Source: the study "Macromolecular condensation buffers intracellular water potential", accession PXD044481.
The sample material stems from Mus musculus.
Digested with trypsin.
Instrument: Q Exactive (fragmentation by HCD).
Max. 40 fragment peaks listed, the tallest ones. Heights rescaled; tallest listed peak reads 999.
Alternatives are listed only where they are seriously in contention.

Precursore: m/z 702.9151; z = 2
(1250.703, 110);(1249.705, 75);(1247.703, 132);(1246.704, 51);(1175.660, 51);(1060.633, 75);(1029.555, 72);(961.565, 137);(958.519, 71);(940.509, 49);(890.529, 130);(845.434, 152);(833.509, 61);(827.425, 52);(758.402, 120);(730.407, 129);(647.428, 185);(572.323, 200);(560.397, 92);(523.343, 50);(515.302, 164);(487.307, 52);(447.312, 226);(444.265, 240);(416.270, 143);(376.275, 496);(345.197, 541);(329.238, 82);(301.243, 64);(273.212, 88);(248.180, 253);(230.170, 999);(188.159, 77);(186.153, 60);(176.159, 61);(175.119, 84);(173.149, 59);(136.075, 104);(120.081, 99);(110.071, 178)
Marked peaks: {"230.170": "whole tag", "345.197": "b1", "376.275": "y1", "416.270": "a2", "444.265": "b2", "447.312": "y2", "487.307": "a3", "515.302": "b3", "560.397": "y3", "572.323": "b4", "647.428": "y4", "730.407": "a5", "758.402": "b5", "827.425": "b6-H2O", "833.509": "y5", "845.434": "b6", "890.529": "y6", "940.509": "b7-H2O", "958.519": "b7", "961.565": "y7", "1029.555": "b8", "1060.633": "y8"}
Sequences that fit: {"[+229.1629]-DVAGWSLAK[+229.1629]": 0.99}
Modifications: a TMT 6/10/11-plex tag on the N-terminus and a TMT 6/10/11-plex tag on K9 | Elemental formula: C59[13C]8H107N13[15N]2O17 | Monoisotopic mass: 1403.8178 Da | Precursor mass error: -1.6 ppm | Cleavages seen: 8 of 8 | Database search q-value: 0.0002 | Precursor neutral mass: 1403.816 Da | Stretches of unproven order: none